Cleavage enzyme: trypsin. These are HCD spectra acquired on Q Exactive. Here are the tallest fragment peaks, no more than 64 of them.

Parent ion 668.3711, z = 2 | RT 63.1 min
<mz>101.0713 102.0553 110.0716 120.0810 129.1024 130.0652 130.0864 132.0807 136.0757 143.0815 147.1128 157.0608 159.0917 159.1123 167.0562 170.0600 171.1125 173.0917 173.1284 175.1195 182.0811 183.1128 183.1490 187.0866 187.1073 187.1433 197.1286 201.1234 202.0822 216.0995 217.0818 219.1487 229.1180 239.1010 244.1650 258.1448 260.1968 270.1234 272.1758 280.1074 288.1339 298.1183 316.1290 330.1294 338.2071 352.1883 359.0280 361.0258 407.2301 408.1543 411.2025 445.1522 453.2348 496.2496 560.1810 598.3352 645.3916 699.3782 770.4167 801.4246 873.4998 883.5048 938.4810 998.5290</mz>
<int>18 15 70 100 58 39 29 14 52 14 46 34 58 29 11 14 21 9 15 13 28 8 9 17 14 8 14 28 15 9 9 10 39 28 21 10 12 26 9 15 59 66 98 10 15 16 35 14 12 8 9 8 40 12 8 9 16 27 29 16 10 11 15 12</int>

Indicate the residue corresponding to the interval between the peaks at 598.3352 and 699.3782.
The difference is 101.0430, which corresponds to threonine (T), residue mass 101.0477.

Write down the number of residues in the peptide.
It has 12 residues.

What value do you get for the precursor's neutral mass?
The m/z less the proton mass (1.00728), all multiplied by 2, is 1334.728 Da.

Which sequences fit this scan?
(pyro)-QILDLATSHVQK [90%]

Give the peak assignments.
y1 at 147.1128, y5 at 598.3352, y6 at 699.3782, y7 at 770.4167, y8 at 883.5048, y9 at 998.5290, b3 at 338.2071, b4 at 453.2348, y1-H2O at 129.1024, y1-NH3 at 130.0864, y2-NH3 at 258.1448, a2 at 197.1286, immonium Q at 101.0713, immonium H at 110.0716